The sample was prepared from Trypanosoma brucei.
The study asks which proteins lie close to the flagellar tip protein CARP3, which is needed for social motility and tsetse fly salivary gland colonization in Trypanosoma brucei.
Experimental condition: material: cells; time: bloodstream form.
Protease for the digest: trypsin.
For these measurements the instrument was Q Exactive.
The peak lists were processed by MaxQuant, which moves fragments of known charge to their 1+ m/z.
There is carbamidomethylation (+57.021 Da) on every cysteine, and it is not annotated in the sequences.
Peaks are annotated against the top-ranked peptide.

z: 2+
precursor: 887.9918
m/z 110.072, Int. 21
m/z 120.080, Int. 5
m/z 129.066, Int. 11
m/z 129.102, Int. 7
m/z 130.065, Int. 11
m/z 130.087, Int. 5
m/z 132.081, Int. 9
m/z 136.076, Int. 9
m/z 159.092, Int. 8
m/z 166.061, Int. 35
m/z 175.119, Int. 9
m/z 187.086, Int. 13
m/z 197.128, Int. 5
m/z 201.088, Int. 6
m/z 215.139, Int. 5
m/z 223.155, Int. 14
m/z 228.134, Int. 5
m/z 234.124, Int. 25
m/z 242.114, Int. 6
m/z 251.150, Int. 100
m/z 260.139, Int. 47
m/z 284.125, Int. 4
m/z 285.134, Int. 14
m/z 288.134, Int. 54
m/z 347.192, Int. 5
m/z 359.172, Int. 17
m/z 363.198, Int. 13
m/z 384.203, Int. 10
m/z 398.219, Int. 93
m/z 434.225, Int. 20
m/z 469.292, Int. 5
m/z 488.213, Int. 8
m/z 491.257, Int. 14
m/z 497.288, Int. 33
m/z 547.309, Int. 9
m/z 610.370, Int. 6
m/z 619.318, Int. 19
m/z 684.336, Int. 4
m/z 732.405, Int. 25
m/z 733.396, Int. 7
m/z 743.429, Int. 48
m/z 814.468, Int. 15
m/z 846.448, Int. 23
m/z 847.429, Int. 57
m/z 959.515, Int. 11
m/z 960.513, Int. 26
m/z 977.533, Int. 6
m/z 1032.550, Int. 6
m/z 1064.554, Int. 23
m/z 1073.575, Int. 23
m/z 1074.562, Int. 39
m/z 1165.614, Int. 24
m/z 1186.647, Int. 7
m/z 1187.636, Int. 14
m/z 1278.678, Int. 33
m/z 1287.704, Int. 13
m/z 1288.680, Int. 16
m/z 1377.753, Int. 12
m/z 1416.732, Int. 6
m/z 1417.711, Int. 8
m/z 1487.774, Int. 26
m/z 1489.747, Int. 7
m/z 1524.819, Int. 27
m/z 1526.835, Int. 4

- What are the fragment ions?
  imm H	110.072
imm F	120.080
y1-H2O	129.102
y1-NH3	130.087
imm Y	136.076
int PV	197.128
int AE	201.088
int LT	215.139
a2	223.155
b2	251.150
int HF	285.134
y3	347.192
int HFV	384.203
b3	398.219
y4	434.225
a4	469.292
b4	497.288
y5	547.309
b5	610.370
y7	743.429
y8	814.468
y9-H2O	959.515
y9-NH3	960.513
y9	977.533
b9	1032.550
y10	1064.554
y11	1165.614
y13	1377.753
y14	1524.819

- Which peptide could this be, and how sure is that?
  IHFVLTSYAPVISAEK 99%